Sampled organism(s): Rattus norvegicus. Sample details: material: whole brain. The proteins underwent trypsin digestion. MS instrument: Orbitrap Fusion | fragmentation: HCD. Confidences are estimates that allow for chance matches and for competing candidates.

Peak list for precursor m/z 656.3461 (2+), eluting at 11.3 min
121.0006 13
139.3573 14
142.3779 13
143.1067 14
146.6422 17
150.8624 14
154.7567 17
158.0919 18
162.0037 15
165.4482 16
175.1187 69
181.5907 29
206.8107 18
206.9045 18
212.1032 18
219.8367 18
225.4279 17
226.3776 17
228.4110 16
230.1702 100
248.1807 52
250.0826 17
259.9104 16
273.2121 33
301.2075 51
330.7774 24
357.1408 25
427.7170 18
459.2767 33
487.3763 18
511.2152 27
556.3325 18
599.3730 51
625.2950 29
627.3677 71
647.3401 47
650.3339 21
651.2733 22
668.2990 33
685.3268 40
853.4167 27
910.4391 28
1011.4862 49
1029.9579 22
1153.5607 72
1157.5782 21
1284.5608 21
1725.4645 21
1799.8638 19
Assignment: [TMT6plex]-ATGPAPGPSGDR
Probability correct: 99%
PTMs: a TMT 6/10/11-plex tag on the N-terminus | Formula: C52[13C]4H91N16[15N]O19 | Calculated mass: 1310.6782 Da | Precursor error: -0.4 ppm | Cleavages seen: 6 of 11 | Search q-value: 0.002 | Precursor neutral mass: 1310.678 Da | Order not shown by the fragments: P6-D11
Fragment ions:
158.0919 y1-NH3
175.1187 y1
230.1702 tag ion
273.2121 a1
301.2075 b1
357.1408 internal-PSGD
459.2767 b3
511.2152 internal-PGPSGD
556.3325 b4
599.3730 a5
627.3677 b5
647.3401 parent-H2O(2+)
668.2990 y7-NH3
685.3268 y7
853.4167 y9
910.4391 y10
1011.4862 y11